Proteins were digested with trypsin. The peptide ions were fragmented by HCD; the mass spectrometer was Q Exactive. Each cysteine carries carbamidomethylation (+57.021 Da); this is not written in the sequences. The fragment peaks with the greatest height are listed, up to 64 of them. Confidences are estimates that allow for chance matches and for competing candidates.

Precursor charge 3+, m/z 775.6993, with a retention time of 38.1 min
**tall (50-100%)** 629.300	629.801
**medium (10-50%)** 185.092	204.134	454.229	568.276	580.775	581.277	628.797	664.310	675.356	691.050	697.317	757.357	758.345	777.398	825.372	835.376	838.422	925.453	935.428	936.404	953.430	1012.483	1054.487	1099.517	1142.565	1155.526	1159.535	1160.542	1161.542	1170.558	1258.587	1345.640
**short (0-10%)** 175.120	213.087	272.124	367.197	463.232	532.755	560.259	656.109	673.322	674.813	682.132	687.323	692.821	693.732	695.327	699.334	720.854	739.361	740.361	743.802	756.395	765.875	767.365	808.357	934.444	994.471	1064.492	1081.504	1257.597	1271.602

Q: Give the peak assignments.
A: 204.134 = y2, 367.197 = y3, 454.229 = y4, 568.276 = y5, 697.317 = y6, 825.372 = y7, 953.430 = y8, 1054.487 = y9, 1155.526 = y10, 675.356 = b7, 838.422 = b8, 925.453 = b9, 463.232 = b9^2+, 1012.483 = b10, 1099.517 = b11, 1170.558 = b12, 1271.602 = b13, 808.357 = y7-17, 935.428 = y8-18, 936.404 = y8-17, 994.471 = b10-18, 1081.504 = b11-18, 1142.565 = a12

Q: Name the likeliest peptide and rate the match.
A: RGFLGSGYSSSATTQQENSYGK (firm, 99%)

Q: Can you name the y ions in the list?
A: y2, y3, y4, y5, y6, y7, y8, y9 and y10.

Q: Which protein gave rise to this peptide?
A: Synemin (SYNM, O15061, Homo sapiens), residues 396 to 417.